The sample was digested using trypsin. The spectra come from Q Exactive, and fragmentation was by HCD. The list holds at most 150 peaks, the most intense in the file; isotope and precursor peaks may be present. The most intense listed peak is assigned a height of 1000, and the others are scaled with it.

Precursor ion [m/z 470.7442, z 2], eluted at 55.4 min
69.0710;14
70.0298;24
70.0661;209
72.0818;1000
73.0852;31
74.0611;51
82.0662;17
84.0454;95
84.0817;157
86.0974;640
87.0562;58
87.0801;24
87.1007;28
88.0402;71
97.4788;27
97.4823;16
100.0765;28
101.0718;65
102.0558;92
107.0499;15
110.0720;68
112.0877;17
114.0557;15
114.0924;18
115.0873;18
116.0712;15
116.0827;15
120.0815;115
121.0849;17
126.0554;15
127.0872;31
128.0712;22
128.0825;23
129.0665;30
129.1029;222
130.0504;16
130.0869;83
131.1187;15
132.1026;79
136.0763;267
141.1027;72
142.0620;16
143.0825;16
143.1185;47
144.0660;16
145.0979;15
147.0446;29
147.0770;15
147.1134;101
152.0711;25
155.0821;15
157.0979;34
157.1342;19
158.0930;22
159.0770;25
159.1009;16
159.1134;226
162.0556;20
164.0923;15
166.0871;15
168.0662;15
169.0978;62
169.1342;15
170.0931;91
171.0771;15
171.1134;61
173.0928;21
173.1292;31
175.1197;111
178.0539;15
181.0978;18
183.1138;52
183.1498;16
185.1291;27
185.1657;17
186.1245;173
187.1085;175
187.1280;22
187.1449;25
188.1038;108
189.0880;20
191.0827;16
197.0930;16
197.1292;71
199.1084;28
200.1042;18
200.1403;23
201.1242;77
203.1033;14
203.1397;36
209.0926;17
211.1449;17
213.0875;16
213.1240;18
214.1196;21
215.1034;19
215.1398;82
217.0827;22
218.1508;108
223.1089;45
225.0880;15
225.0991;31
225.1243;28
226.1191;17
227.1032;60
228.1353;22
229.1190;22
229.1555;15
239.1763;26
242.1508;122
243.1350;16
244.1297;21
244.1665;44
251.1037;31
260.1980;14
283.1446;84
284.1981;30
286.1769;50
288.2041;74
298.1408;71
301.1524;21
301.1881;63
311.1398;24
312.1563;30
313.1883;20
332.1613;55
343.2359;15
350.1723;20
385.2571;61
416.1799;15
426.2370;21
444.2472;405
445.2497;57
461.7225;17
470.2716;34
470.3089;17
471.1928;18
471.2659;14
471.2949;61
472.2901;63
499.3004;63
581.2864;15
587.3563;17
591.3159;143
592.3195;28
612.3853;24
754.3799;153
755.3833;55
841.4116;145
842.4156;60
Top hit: VSYFPEAK (secure, 99%)
Formula: C45H65N9O13 | Matched intensity: 52% | Bond coverage: 6 of 7 | Cleavage: one end was not made by the enzyme | Residues the ladder does not order: P5-E6
Ions assigned:
- 147.1134: y1
- 218.1508: y2
- 444.2472: y4
- 591.3159: y5
- 754.3799: y6
- 841.4116: y7
- 187.1085: b2
- 350.1723: b3
- 129.1029: y1-H2O
- 130.0869: y1-NH3
- 200.1403: y2-H2O
- 201.1242: y2-NH3
- 426.2370: y4-H2O
- 169.0978: b2-H2O
- 332.1613: b3-H2O
- 159.1134: a2
- 199.1084: PE-CO internal
- 209.0926: PE-H2O internal
- 223.1089: SY-CO internal
- 227.1032: PE internal
- 251.1037: SY internal
- 283.1446: YF-CO internal
- 298.1408: PEA internal
- 311.1398: YF internal
- 70.0661: immonium P
- 72.0818: immonium V
- 84.0454: immonium E-H2O
- 84.0817: immonium K-NH3
- 102.0558: immonium E
- 120.0815: immonium F
- 136.0763: immonium Y
- 73.0852: immonium V 13C
- 121.0849: immonium F 13C
- 445.2497: y4 13C
- 592.3195: y5 13C
- 755.3833: y6 13C
- 842.4156: y7 13C